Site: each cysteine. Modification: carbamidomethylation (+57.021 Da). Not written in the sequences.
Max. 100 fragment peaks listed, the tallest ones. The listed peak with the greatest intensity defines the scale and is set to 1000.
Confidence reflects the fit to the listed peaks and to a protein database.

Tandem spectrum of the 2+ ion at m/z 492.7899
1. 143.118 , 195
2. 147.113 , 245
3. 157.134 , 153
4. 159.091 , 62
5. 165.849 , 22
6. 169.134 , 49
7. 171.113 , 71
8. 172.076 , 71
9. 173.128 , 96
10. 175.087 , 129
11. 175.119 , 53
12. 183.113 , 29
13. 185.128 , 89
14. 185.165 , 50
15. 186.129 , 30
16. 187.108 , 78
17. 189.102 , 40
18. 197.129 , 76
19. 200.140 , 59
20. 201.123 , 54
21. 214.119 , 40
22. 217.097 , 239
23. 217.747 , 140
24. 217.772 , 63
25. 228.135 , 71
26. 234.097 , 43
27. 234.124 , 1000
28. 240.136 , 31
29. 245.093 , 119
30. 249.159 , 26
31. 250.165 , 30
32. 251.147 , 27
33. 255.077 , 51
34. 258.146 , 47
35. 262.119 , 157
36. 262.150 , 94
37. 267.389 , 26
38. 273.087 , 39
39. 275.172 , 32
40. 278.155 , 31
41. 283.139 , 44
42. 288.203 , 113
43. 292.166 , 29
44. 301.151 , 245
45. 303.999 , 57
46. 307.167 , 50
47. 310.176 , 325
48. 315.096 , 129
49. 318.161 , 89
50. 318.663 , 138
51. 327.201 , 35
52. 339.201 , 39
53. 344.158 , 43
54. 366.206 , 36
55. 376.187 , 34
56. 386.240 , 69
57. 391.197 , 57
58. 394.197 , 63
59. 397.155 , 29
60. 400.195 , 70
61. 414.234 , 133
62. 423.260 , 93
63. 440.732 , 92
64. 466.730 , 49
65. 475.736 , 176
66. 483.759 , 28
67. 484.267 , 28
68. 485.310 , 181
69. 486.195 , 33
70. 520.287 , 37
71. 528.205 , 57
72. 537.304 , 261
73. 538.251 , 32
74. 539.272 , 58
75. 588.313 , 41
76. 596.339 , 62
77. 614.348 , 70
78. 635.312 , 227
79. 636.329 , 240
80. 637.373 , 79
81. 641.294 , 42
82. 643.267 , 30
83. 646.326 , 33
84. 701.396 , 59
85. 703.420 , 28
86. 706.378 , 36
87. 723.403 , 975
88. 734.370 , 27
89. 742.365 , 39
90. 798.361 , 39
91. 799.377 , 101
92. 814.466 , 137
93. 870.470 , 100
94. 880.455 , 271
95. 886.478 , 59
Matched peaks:
y1 +K 147.11
y2 +Q 275.17
y4 +PL 485.31
y5 +E 614.35
y7 +SL 814.47
b2 +GL 171.11
b3 +S 258.15
y5-H2O 596.34
b3-H2O 240.14
a2 143.12
Top hit: GLSLEPLQK (0.90)
Mods: none
Formula: C44H77N11O14
Monoisotopic mass: 983.5651 Da
Mass error: +0.1 ppm
Bonds covered: 6 of 8
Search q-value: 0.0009
Neutral mass: 983.565 Da
Looks chimeric with: NFSVNLYK [z=2] - b2 262.12, y2 310.18, y3 423.26, y4 537.30, y6 723.40, y7 870.47

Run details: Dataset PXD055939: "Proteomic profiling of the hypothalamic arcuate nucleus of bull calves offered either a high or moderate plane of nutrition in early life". Taxonomy: Bos taurus. Sample details: material: hypothalamic arcuate nucleus. Proteolysis: trypsin. These are HCD spectra acquired on Q Exactive HF.